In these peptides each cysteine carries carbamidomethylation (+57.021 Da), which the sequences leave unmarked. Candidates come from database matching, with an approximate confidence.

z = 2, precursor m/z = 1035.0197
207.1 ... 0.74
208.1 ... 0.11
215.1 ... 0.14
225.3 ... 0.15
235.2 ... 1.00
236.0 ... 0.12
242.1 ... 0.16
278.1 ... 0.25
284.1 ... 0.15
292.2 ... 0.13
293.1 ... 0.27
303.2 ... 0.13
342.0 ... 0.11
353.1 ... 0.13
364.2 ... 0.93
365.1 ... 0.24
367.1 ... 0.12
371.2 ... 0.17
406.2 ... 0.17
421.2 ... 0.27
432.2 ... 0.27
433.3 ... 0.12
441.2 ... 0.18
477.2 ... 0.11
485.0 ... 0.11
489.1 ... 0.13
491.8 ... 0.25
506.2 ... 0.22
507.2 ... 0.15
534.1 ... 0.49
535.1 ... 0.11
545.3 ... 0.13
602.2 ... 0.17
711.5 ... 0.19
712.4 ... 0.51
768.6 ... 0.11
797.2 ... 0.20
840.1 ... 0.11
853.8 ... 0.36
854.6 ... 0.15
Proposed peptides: {"AYEIGLPDEELRLEYMK": "high"}
PTMs: none; Elemental formula: C93H145N21O30S; Share of listed intensity explained: 52%; Bond coverage: 6 of 16; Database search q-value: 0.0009; Residues the ladder does not order: A1-Y2, L6-E14, M16-K17
Assignments:
207.1 ... 0.74 a2
208.1 ... 0.11 ?
215.1 ... 0.14 ?
225.3 ... 0.15 ?
235.2 ... 1.00 b2
236.0 ... 0.12 ?
242.1 ... 0.16 ?
278.1 ... 0.25 y2
284.1 ... 0.15 ?
292.2 ... 0.13 ?
293.1 ... 0.27 ?
303.2 ... 0.13 ?
342.0 ... 0.11 ?
353.1 ... 0.13 ?
364.2 ... 0.93 b3
365.1 ... 0.24 b3 13C
367.1 ... 0.12 ?
371.2 ... 0.17 ?
406.2 ... 0.17 ?
421.2 ... 0.27 ?
432.2 ... 0.27 ?
433.3 ... 0.12 ?
441.2 ... 0.18 y3
477.2 ... 0.11 b4
485.0 ... 0.11 ?
489.1 ... 0.13 ?
491.8 ... 0.25 ?
506.2 ... 0.22 a5
507.2 ... 0.15 ?
534.1 ... 0.49 b5
535.1 ... 0.11 b5 13C
545.3 ... 0.13 ?
602.2 ... 0.17 ?
711.5 ... 0.19 ?
712.4 ... 0.51 ?
768.6 ... 0.11 y12^2+
797.2 ... 0.20 y13^2+
840.1 ... 0.11 ?
853.8 ... 0.36 y14^2+
854.6 ... 0.15 ?

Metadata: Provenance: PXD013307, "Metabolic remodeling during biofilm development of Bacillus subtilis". The sample was obtained from Bacillus subtilis subsp. subtilis NCIB 3610 = ATCC 6051 = DSM 10. The proteins were cleaved with trypsin. Method used for fragmentation: HCD. MS2 resolution: low (0.5 m/z tolerance).